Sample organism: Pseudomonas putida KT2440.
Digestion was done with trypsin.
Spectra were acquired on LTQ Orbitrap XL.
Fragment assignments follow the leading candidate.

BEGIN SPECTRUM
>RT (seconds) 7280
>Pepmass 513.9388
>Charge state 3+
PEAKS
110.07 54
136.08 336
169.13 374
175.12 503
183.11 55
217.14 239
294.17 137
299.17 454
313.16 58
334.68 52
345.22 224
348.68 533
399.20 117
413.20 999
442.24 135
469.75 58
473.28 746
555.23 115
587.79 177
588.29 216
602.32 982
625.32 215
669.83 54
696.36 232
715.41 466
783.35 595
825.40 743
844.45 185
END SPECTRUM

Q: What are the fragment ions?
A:
175.12,y1 +R
345.22,y3 +AV
473.28,y4 +Q
602.32,y5 +E
715.41,y6 +L
844.45,y7 +E
294.17,b2 +HR
625.32,b5 +PSF
313.16,b5 2+
696.36,b6 +A
348.68,b6 2+
825.40,b7 +E
413.20,b7 2+
469.75,b8 2+ +L
110.07,imm H

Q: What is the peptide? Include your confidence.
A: HRPSFAELEQAVR
Certainty: 99%

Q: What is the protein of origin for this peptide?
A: Flagellar motor rotation protein (motA, Q88DC2), residues 269 to 281.